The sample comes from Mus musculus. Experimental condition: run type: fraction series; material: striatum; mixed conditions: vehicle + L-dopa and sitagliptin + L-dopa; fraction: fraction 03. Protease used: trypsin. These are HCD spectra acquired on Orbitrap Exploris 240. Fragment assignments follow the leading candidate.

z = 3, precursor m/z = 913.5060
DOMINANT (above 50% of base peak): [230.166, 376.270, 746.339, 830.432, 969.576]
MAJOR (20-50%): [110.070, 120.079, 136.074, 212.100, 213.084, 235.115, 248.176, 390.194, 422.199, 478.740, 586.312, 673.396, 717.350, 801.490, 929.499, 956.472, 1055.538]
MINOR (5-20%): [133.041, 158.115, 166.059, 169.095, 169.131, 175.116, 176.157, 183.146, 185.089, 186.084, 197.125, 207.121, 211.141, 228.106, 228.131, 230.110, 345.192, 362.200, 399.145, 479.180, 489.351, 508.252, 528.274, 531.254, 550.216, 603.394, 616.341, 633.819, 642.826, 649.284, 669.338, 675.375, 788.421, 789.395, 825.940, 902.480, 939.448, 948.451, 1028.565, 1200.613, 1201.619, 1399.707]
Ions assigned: 230.166 -> cleaved tag, 345.192 -> b(1), 376.270 -> y(1), 489.351 -> y(2), 531.254 -> b(3), 603.394 -> y(3), 746.339 -> b(5), 801.490 -> y(5), 939.448 -> b(7)-NH3, 956.472 -> b(7), 969.576 -> y(7), 1055.538 -> b(8)
Likeliest peptide: (+229.16)-N(+0.98)GESQPLVQTAVTTIPAPTNLK(+229.16), 90%
Mods: a TMT 6/10/11-plex tag on the N-terminus, deamidation on N1 and a TMT 6/10/11-plex tag on K22; Molecular formula: C115[13C]8H206N28[15N]2O39; Calculated mass: 2737.5268 Da; Share of listed intensity explained: 37%